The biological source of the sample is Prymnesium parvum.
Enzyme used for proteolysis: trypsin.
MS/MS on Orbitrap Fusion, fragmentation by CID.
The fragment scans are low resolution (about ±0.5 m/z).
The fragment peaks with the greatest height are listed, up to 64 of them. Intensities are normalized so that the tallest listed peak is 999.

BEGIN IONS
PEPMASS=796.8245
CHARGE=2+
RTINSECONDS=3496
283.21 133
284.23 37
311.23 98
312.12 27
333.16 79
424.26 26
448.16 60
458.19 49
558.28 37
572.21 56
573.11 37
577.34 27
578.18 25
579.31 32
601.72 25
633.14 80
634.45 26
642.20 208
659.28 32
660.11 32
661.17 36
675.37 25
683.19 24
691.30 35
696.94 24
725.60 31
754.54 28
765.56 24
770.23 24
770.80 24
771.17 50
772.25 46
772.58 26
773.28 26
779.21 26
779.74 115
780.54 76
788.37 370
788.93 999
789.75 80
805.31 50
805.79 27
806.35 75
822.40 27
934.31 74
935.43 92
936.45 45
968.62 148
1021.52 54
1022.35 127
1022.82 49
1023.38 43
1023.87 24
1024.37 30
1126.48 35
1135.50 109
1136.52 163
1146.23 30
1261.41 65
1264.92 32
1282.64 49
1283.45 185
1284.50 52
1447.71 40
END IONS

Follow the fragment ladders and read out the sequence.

Converting the precursor at m/z 796.8245 (2+) to neutral mass gives 1591.634 Da.

y ladder as read from the C-terminus, with water plus a proton (19.018) as the base:
y ion 333.16: +314.14 = a gap, perhaps K/Q + W
y ion 448.16: +115.00 = D
y ion 577.34: +129.18 = E
y ion 691.30: +113.96 = N
y ion 805.31: +114.01 = N
y ion 934.31: +129.00 = E
y ion 1021.52: +87.21 = S
y ion 1135.50: +113.98 = N
y ion 1282.64: +147.14 = F
Gap from the last y ion to MH+: 310.00 = a gap, perhaps F + Y, or M(+15.99) + Y

b series, N-terminal end first, starting from the mass of a proton (1.007):
b2 311.23: +310.22 = a gap, perhaps F + Y, or M(+15.99) + Y
b3 458.19: +146.96 = F
b4 572.21: +114.02 = N
b5 659.28: +87.07 = S

Partial sequence: <gap 310.22>FNSENNED<gap 314.14>.

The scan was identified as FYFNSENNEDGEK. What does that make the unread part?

The gap of 310.22 is FY, calculated 310.132.
The gap of 314.14 is GEK, calculated 314.159.
Calculated mass 1591.643 Da; observed 1591.634 Da.

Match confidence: very high, 99%
Explained peaks:
283.21 → a(2)
311.23 → b(2)
333.16 → y(3)
448.16 → y(4)
458.19 → b(3)
572.21 → b(4)
577.34 → y(5)
642.20 → b(5)-NH3
659.28 → b(5)
691.30 → y(6)
770.23 → b(6)-H2O
805.31 → y(7)
934.31 → y(8)
1021.52 → y(9)
1135.50 → y(10)
1282.64 → y(11)